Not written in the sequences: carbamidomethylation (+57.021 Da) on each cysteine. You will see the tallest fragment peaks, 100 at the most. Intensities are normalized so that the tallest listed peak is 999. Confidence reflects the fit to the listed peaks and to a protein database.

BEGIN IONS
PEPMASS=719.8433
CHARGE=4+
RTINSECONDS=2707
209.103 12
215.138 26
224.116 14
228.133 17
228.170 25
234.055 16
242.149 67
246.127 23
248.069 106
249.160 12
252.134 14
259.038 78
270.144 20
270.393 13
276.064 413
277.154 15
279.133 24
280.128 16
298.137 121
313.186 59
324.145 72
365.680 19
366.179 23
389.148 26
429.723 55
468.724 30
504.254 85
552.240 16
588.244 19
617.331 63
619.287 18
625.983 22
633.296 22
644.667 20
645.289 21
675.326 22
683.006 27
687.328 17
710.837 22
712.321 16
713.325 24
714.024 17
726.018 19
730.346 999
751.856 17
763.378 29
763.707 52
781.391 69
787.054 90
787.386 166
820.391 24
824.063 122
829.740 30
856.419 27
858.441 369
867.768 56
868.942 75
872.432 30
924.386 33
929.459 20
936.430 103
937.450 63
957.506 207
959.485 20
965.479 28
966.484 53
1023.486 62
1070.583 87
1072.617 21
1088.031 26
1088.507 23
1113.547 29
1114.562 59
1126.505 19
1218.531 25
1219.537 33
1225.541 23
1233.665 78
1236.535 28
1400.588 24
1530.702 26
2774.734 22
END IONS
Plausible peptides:
* DCLQALEDGHDTSSIYLVKPENTNR with an M+1 precursor 0.90
Modified residues: only the fixed ones
Molecular formula: C120H191N35O45S
Share of listed intensity explained: 65%
Bonds covered: 13 of 24
From protein: Angiopoietin-related protein 2 (ANGPTL2, Q9UKU9)
Organism: Homo sapiens
Observed mass: 2875.344 Da (M+1 peak)
Interpreted peaks:
730.35,y6
276.06,b2
858.44,y7
957.51,y8
787.39,y21³⁺ M+1
248.07,a2
787.05,y21³⁺
1070.58,y9
504.25,y4
1233.67,y10
868.94,y15²⁺
242.15,internal LQ
617.33,y10²⁺
1023.49,y18²⁺
313.19,internal LQA
429.72,y7²⁺
763.71,y20³⁺ M+1
829.74,y22³⁺
763.38,y20³⁺
389.15,b3
228.17,internal VK
713.33,y6-NH3
366.18,y6²⁺ M+1
633.30,y5
588.24,b5
365.68,y6²⁺
277.15,internal IY
249.16,internal IY-CO

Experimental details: Sampled organism(s): Homo sapiens. Experimental condition: material: urine; method: MStern blot, Q Exactive, 75 min gradient, DDA. Digestion enzyme: trypsin. These are HCD spectra.